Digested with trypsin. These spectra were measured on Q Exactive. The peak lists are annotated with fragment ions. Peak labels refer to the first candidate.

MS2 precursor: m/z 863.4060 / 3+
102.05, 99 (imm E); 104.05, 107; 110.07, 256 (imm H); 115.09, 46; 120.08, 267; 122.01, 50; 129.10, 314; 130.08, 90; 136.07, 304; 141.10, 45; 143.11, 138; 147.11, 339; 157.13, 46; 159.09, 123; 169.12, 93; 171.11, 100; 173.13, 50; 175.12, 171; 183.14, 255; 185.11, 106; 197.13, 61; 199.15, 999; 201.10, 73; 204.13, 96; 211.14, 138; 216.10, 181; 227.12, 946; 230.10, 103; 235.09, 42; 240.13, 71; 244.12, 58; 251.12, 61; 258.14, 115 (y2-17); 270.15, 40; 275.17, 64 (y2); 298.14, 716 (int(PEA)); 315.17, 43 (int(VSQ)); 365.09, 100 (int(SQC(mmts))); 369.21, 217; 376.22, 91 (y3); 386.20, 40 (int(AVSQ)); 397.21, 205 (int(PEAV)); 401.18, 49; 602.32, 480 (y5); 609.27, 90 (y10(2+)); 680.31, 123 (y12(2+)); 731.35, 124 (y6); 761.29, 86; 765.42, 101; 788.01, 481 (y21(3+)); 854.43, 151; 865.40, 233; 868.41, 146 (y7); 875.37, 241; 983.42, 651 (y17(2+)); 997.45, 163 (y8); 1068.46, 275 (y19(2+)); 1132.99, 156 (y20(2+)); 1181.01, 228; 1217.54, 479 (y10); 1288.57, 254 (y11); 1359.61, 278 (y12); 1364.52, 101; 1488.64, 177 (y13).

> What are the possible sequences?
LLPEAVSQC(mmts)IEAAGYEHEPETQK - firm, 98%